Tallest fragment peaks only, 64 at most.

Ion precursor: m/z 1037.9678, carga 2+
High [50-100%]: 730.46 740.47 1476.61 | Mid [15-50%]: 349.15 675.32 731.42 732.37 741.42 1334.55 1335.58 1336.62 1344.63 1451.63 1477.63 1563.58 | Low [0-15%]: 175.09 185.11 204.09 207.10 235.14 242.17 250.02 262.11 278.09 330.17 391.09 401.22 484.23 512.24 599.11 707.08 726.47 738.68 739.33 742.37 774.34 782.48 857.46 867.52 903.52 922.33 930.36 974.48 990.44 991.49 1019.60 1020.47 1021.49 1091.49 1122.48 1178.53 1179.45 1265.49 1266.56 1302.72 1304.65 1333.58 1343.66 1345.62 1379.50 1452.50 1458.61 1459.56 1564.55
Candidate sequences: {"SFNYSPNSSTSEVSSTSASK[Label:13C(6)15N(2)]": 0.99}
Chemical formula: C79[13C]6H131N21[15N]2O37 | Monoisotopic mass: 2073.9218 Da | Error: -0.4 ppm | Intensity explained: 31% | Species: Homo sapiens | Observed mass: 2073.921 Da | Order taken from the database: S1-F2, S14-A18, S19-K20
Identified fragments: {"a2": 207.10, "b2": 235.14, "y2": 242.17, "b3": 349.15, "b4": 512.24, "b5": 599.11, "y7": 675.32, "y15(2+)": 739.33, "y8": 774.34, "y9": 903.52, "y10": 990.44, "y10+i": 991.49, "y11": 1091.49, "y12": 1178.53, "y13": 1265.49, "y13+i": 1266.56, "y14": 1379.50, "y15-H2O": 1458.61, "y15": 1476.61, "y15+i": 1477.63, "y16": 1563.58, "y16+i": 1564.55}

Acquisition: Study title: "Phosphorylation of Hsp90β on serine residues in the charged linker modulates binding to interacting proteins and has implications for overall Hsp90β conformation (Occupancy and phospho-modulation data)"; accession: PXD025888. This sample is of Homo sapiens origin. Instrument of acquisition: Orbitrap Fusion. Fragment tolerance: 0.5 m/z.